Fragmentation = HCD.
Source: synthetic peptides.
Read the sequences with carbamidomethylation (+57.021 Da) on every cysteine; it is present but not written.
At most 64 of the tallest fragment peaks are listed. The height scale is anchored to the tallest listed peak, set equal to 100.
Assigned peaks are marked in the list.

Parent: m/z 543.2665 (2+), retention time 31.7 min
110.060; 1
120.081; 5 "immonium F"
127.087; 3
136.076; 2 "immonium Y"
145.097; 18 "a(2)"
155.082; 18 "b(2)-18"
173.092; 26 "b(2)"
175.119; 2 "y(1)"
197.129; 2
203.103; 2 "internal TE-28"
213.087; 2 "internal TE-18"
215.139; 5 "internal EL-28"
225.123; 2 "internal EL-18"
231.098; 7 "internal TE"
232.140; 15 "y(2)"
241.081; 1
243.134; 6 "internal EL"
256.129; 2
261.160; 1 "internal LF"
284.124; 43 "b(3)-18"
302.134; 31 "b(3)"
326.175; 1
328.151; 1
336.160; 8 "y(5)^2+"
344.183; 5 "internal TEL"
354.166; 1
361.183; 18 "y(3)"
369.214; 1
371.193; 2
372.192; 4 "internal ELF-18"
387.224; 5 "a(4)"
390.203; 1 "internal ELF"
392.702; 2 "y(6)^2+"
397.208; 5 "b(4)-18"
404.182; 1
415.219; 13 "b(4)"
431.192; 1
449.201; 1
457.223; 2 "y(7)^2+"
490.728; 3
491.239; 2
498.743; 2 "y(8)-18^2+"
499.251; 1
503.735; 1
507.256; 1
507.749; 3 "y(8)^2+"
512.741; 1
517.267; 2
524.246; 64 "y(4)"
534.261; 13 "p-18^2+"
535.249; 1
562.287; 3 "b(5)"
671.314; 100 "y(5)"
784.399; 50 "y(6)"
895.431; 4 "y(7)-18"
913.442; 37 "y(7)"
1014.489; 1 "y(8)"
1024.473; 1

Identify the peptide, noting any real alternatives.
ATELFYEGR
Reliability: 0.99